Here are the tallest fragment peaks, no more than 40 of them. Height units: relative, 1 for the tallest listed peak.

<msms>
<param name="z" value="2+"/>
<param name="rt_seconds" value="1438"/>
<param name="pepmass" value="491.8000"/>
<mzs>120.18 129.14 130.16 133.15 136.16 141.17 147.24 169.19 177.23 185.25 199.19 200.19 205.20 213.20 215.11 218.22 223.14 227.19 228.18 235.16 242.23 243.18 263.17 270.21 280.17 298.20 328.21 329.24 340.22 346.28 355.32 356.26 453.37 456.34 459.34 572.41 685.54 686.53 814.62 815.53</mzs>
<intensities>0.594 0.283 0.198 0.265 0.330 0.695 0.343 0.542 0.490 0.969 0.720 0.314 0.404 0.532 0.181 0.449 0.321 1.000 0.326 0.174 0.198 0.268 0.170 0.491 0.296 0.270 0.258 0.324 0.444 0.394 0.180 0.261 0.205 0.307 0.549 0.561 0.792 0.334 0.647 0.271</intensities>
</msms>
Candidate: APELLLQAK
ID confidence: 0.99
Close rivals: nothing close
Modifications: none
Monoisotopic mass: 981.5859 Da
Mass error: -0.4 ppm
Share of listed intensity explained: 46%
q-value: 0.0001
Protein's organism: Apis mellifera
What each peak is: 685.54 (y6), 141.17 (a2), 814.62 (y7), 572.41 (y5), 459.34 (y4), 169.19 (b2), 270.21 (a3), 218.22 (y2), 346.28 (y3), 147.24 (y1), 686.53 (y6 iso1), 456.34 (y8²⁺), 280.17 (b3-H2O), 129.14 (y1-H2O), 815.53 (y7 iso1), 298.20 (b3), 328.21 (y3-H2O)

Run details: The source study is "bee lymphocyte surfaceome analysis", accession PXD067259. The sample analysed here came from Apis mellifera. Conditions of this sample: material: hemocytes; extract: cell-surface tryptic shaving peptides. The peptides come from proteins digested with trypsin. These are HCD spectra acquired on Orbitrap Exploris 240. MS2 resolution: low (0.5 m/z tolerance).